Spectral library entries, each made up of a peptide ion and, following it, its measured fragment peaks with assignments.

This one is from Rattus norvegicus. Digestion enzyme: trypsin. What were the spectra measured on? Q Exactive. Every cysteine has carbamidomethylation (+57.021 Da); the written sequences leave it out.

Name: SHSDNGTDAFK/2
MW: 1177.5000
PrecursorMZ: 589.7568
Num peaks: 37
120.08 253 Imm-F
129.10 410 y1-H2O
130.09 183 y1-NH3
131.12 89
147.11 298 y1
152.08 75
166.06 82
167.09 89
175.12 103
179.09 75
195.09 100
197.10 225 a2
199.18 76
207.09 70 b2-H2O
208.07 232
225.10 999 b2
227.18 79
234.14 173
242.15 60
258.15 90
294.18 177 y2
312.13 86 b3
345.18 112
363.19 83
365.22 156 y3
406.21 60
474.29 129
480.25 62 y4
484.33 52
546.24 52 y10++
638.32 49 y6
752.37 91 y7
814.28 98
867.40 89 y8
885.32 76 b9
892.44 70
954.42 448 y9
Match probability: 99%